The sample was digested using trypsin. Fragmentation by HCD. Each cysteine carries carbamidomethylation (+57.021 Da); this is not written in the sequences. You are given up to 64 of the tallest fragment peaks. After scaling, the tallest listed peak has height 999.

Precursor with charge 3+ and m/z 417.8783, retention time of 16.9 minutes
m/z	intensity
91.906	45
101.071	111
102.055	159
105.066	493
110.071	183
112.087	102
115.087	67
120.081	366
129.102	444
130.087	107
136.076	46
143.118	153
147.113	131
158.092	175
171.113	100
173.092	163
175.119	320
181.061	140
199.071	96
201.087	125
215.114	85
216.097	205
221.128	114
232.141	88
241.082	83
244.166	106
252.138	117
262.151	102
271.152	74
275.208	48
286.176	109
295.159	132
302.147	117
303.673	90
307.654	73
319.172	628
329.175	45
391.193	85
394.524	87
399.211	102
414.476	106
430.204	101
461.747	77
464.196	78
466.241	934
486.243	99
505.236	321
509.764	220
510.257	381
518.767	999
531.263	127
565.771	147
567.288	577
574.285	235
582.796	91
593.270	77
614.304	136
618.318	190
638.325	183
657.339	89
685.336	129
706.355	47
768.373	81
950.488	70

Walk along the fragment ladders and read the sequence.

Converting the precursor at m/z 417.8783 (3+) to neutral mass gives 1250.613 Da.

y ladder, read from the C-terminal end, beginning with water plus a proton (19.018):
y1 175.119: +156.101 = R
y2 232.141: +57.022 = G
y3 319.172: +87.031 = S
y4 466.241: +147.069 = F
y5 567.288: +101.047 = T
y6 638.325: +71.037 = A
Step from the last y ion to MH+: 613.30 = an unread stretch

b series from the N-terminal end, starting value H+ (1.007):
b2 216.097: +215.090 = a mass that would fit N + T, or Q + S
b4 486.243: +270.146 = a mass that would fit N + R
b5 614.304: +128.061 = Q
b6 685.336: +71.032 = A

Reading, N- to C-terminus: [215.090 Da][270.146 Da]QATFSGR (unresolved stretches are given as masses).

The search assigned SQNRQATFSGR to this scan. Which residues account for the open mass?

215.090 = SQ (calculated 215.091)
270.146 = NR (calculated 270.144)
Whole peptide: calculated 1250.612 Da, measured 1250.613.

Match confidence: 99%
Ions assigned:
y1 175.12
y2 232.14
y3 319.17
y4 466.24
y5 567.29
y6 638.33
y8²⁺ 461.75
y9²⁺ 518.77
y10²⁺ 582.80
b2 216.10
b4 486.24
b5 614.30
b5²⁺ 307.65
b6 685.34
y1-NH3 158.09
y2-NH3 215.11
y9-H2O²⁺ 509.76
y9-NH3²⁺ 510.26
y10-NH3²⁺ 574.29
b2-NH3 199.07
b7-H2O 768.37
a3 302.15
a6 657.34
int AT 173.09
int NR 271.15
int QNR 399.21
immonium Q 101.07
immonium R-NH3 112.09
immonium F 120.08